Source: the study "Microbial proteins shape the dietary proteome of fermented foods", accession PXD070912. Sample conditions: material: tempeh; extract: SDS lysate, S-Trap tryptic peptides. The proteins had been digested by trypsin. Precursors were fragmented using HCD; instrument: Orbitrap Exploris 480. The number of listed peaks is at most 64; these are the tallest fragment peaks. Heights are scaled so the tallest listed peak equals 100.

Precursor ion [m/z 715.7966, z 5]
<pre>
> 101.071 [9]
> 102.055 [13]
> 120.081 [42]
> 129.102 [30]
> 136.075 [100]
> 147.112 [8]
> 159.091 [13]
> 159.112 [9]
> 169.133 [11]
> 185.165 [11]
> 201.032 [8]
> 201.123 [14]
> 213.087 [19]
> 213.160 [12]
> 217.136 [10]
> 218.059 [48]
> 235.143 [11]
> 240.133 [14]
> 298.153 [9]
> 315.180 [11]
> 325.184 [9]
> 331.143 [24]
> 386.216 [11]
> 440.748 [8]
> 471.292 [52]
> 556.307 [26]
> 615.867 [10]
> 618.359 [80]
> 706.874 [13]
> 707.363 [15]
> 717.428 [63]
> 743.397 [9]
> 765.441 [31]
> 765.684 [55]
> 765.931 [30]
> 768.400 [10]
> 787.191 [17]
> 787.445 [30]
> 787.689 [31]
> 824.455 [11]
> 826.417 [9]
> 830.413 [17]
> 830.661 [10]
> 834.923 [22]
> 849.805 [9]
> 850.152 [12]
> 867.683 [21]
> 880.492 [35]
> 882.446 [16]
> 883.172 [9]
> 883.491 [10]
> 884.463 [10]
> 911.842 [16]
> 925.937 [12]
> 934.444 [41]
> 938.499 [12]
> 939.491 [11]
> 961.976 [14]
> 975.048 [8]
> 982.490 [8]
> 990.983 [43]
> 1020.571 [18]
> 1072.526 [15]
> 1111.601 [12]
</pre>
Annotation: 743.40 y(6) | 1111.60 y(10) | 556.31 y(10)++ | 884.46 y(16)++ | 218.06 b(2) | 331.14 b(3) | 102.06 imm(E)
Possible sequences:
* GC[+57.0215]IVSPDLSVLNLVIVKKGENDLPGLTDVEKPR (confidence 60%)
Apparently also in the isolation window: WKAPLIDNPDFKDDPDLYVFPNLK [z=4] - 147.11 y(1) | 315.18 b(2) | 386.22 b(3) | 471.29 y(4) | 618.36 y(5) | 717.43 y(6) | 880.49 y(7)